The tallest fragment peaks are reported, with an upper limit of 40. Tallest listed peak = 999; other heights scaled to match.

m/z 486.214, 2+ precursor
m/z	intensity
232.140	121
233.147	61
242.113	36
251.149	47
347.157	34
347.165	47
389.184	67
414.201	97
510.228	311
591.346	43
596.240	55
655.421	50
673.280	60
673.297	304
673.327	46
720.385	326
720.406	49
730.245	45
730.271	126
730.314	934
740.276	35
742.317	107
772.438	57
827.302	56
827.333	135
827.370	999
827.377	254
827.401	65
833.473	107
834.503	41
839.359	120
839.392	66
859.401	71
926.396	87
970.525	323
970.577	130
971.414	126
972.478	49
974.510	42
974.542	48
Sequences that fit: {"(+57.02)-SPGYYDGR": "very likely, 85%"}
Monoisotopic mass: 970.4145 Da; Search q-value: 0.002; Measured neutral mass: 970.413 Da
Assignments: 232.140: y_2 | 242.113: b_2 | 347.165: y_3 | 510.228: y_4 | 673.297: y_5 | 730.314: y_6 | 740.276: b_6 | 827.370: y_7 | 971.414: prec

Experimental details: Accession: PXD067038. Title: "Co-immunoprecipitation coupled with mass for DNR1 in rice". organism=Oryza sativa. Cleaved with trypsin. Instrument used: autoflex. Fragmentation used: CID.